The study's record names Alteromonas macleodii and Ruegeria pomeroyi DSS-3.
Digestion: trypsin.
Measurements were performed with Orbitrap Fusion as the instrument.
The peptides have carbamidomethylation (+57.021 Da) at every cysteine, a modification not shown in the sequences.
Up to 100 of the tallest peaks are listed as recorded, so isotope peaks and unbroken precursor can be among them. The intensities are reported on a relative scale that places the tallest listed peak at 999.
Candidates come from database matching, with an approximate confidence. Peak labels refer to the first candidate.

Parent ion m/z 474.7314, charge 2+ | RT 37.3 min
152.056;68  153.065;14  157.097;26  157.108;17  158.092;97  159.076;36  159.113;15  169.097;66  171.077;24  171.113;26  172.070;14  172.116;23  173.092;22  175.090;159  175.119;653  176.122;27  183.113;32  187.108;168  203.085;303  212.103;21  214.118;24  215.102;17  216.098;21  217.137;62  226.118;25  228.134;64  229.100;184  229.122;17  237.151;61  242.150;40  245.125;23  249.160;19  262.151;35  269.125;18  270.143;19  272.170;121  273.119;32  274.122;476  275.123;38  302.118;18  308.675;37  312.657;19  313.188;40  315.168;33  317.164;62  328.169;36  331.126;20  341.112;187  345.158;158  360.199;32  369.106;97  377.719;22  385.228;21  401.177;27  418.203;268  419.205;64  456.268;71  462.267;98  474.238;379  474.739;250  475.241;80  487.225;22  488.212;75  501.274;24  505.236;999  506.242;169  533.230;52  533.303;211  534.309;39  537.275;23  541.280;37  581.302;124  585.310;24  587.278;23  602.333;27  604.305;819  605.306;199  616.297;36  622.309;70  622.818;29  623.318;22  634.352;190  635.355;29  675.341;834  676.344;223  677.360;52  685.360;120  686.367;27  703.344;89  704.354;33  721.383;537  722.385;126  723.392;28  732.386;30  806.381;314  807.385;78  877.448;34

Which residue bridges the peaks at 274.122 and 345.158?
Peak-to-peak difference 71.036; matches alanine (A), residue mass 71.037.

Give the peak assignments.
* 157.108 = y1-H2O
* 158.092 = y1-NH3
* 159.113 = VS-CO internal
* 169.097 = VS-H2O internal
* 171.113 = AV internal
* 175.090 = AM-CO internal
* 175.119 = y1
* 176.122 = y1+i
* 187.108 = VS internal
* 203.085 = AM internal
* 216.098 = SGA internal
* 273.119 = y2-NH3
* 274.122 = b3
* 275.123 = b3+i
* 317.164 = a4
* 331.126 = SGAD internal
* 345.158 = b4
* 401.177 = y4-NH3
* 418.203 = y4
* 419.205 = y4+i
* 487.225 = y5-H2O
* 488.212 = y5-NH3
* 505.236 = y5
* 506.242 = y5+i
* 587.278 = y6-NH3
* 604.305 = y6
* 605.306 = y6+i
* 675.341 = y7
* 676.344 = y7+i
* 806.381 = y8
* 807.385 = y8+i

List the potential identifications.
AAMAVSGADR
How sure: 99%
Likely interfering peptide: AGVSTATVSR (2+), giving b3 228.134, y2 262.151, b4 315.168, y4 462.267, y5 533.303, y6 634.352, y7 721.383